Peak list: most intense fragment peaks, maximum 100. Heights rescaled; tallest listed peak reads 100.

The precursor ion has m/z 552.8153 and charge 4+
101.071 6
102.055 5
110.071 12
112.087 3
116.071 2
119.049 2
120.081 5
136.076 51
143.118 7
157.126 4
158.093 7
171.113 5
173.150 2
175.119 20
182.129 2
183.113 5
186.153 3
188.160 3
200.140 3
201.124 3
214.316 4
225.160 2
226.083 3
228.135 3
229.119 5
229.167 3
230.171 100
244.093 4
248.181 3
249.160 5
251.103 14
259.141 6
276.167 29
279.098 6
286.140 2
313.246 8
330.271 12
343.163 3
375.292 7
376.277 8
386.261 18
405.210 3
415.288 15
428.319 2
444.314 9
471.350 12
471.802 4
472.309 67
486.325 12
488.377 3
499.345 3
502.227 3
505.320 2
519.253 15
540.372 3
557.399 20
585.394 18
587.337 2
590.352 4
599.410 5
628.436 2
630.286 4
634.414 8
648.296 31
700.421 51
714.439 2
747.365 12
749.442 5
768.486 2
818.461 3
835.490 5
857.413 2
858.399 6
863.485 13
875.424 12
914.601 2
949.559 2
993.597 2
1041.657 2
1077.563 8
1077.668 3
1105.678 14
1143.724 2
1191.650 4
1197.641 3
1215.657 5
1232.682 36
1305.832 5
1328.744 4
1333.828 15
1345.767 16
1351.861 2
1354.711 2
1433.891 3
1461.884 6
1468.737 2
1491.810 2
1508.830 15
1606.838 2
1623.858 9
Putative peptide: [+229.1629]-KGGLDYLK[+229.1629]QVENETR
ID confidence: favoured
Alternative assignments: K[+229.1629]GGLDYLK[+229.1629]QVENETR - outside chance
Protein: Leucine zipper protein 1 (LUZP1, Q86V48)
Residues: 258-272
Protein's organism: Homo sapiens
Labelled peaks (top candidate): [(101.071, "immonium Q"), (102.055, "immonium E"), (112.087, "immonium R-NH3"), (136.076, "immonium Y"), (143.118, "int(GL-CO)"), (158.093, "y1-NH3"), (171.113, "int(GL)"), (175.119, "y1"), (200.140, "int(QV-CO)"), (201.124, "int(LD-CO)"), (226.083, "int(EN-H2O)"), (228.135, "int(QV)"), (229.119, "int(LD)"), (230.171, "tag ion"), (244.093, "int(EN)"), (251.103, "int(DY-CO)"), (259.141, "y2-NH3"), (276.167, "y2"), (279.098, "int(DY)"), (286.140, "int(GLD)"), (330.271, "a1"), (343.163, "int(VEN)"), (405.210, "y3"), (415.288, "b2"), (444.314, "a3"), (471.350, "int(LK[+229.1629])"), (472.309, "b3"), (486.325, "int(K[+229.1629]Q)"), (502.227, "y4-NH3"), (519.253, "y4"), (557.399, "a4"), (585.394, "b4"), (599.410, "int(LK[+229.1629]Q)"), (630.286, "y5-H2O"), (634.414, "int(YLK[+229.1629])"), (648.296, "y5"), (700.421, "b5"), (714.439, "int(K[+229.1629]QVE)"), (747.365, "y6"), (749.442, "int(DYLK[+229.1629])"), (835.490, "a6"), (857.413, "y7-H2O"), (858.399, "y7-NH3"), (863.485, "b6"), (875.424, "y7"), (1215.657, "y8-NH3"), (1232.682, "y8"), (1305.832, "a8"), (1328.744, "y9-NH3"), (1333.828, "b8"), (1345.767, "y9"), (1433.891, "a9"), (1461.884, "b9"), (1491.810, "y10-NH3"), (1508.830, "y10"), (1606.838, "y11-NH3"), (1623.858, "y11")]

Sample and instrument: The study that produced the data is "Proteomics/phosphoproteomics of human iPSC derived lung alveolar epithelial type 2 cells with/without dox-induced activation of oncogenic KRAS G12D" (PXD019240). Species of origin: Homo sapiens. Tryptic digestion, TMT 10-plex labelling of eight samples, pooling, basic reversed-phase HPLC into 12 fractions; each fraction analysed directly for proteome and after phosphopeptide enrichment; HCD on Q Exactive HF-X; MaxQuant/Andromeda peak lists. The sample: strain: iPSC line with NKX2-1 GFP and SFTPC tdTomato reporters; material: iPSC-derived alveolar epithelial type 2 cells; genotype: doxycycline-inducible KRAS G12D in AAVS1; extract: whole proteome; tmt mix: doxycycline vs vehicle. The proteins underwent trypsin digestion. The mass spectrometer used for acquisition was Q Exactive HF-X. The peak lists were processed by MaxQuant, which moves fragments of known charge to their 1+ m/z.